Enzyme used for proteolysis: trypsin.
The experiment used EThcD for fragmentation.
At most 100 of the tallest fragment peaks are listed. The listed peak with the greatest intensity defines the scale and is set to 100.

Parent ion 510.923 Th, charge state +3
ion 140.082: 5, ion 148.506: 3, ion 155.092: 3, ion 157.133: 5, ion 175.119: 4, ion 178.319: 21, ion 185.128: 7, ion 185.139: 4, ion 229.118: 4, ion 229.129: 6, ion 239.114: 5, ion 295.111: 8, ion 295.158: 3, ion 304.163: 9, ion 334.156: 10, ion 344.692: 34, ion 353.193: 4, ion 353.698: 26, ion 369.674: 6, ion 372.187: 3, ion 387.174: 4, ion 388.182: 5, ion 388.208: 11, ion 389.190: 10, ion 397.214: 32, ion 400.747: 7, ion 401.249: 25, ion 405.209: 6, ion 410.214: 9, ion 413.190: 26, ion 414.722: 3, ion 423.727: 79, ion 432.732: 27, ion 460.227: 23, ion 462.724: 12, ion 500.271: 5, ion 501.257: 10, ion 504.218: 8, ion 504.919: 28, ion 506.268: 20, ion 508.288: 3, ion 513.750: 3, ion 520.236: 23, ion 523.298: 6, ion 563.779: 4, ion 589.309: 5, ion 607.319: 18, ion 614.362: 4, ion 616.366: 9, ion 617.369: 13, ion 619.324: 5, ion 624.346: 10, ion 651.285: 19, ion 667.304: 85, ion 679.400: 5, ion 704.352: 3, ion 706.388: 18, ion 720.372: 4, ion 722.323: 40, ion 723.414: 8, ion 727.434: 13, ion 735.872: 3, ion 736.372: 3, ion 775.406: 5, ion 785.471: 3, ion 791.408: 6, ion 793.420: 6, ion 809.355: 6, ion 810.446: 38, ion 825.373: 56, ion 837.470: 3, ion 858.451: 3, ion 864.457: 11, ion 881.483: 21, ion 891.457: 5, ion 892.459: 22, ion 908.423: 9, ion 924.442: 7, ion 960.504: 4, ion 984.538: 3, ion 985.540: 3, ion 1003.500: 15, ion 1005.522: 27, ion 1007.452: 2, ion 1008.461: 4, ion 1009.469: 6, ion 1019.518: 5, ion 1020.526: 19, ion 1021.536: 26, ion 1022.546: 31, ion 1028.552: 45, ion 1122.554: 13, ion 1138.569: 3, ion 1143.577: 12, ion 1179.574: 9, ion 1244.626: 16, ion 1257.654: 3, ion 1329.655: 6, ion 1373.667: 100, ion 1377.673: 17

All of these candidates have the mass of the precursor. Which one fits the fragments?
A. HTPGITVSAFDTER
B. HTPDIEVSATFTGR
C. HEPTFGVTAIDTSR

A = HTPGITVSAFDTER. Match counts for b, y, c and z ions: 44 for A, 8 for B and 5 for C.

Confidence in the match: secure
Annotation: 155.092 c_1, 175.119 y_1, 239.114 b_2, 295.158 b_6-18(2+), 304.163 y_2, 334.156 y_5(2+), 344.692 b_7-18(2+), 353.193 c_3, 353.698 b_7(2+), 369.674 y_6(2+), 388.182 y_3-17, 388.208 b_8-18(2+), 389.190 z_3, 397.214 b_8(2+), 405.209 y_3, 410.214 c_4, 413.190 y_7(2+), 423.727 b_9-18(2+), 432.732 b_9(2+), 462.724 y_8(2+), 504.218 z_4, 504.919 precursor-18(3+), 506.268 b_5, 520.236 y_4, 523.298 c_5, 563.779 b_11(2+), 589.309 b_6-18, 607.319 b_6, 624.346 c_6, 651.285 z_5, 667.304 y_5, 706.388 b_7, 722.323 z_6, 723.414 c_7, 775.406 b_8-18, 793.420 b_8, 809.355 z_7, 810.446 c_8, 825.373 y_7, 864.457 b_9, 881.483 c_9, 908.423 z_8, 924.442 y_8, 1008.461 y_9-17, 1009.469 z_9, 1028.552 c_10, 1122.554 z_10, 1138.569 y_10, 1143.577 c_11, 1179.574 z_11, 1244.626 c_12, 1373.667 c_13, 1377.673 z_13